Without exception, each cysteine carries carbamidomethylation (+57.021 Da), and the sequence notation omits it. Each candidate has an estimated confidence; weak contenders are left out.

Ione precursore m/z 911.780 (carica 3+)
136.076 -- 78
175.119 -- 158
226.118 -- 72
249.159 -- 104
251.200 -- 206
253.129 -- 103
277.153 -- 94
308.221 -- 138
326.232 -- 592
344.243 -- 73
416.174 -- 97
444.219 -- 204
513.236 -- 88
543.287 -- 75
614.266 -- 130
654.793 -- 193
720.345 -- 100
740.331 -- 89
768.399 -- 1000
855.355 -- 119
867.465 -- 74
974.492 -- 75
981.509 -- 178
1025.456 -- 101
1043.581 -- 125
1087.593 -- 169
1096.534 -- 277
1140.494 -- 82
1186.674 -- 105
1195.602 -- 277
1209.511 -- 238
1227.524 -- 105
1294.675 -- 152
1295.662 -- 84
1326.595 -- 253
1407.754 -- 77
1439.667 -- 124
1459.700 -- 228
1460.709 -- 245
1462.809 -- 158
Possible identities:
#1 [Carbamyl]-DRPQEADGIDSVIVVDNVPQVGPDR	very strong, 99%
PTMs: carbamylation on the N-terminus
Formula: C114H185N35O43
Intensity explained: 61%
Backbone bonds with an ion: 15 of 24
Residues whose order the peaks leave open: D1-A6, G8-I9, P19-Q20, G22-D24
Peak assignments: y1 (175.119), y4 (444.219), y5 (543.287), y7 (768.399), y8 (867.465), y9 (981.509), y10 (1096.534), y11 (1195.602), y12 (1294.675), y13 (1407.754), b6 (740.331), b7 (855.355), b9 (1025.456), b9 2+ (513.236), b10 (1140.494), b11 (1227.524), b11 2+ (614.266), b12 (1326.595), b13 (1439.667), b13 2+ (720.345), b11-H2O (1209.511), b12-H2O 2+ (654.793), PQ internal (226.118)

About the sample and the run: Sample: Homo sapiens. For digestion, trypsin was used. Note that fragmentation was by HCD.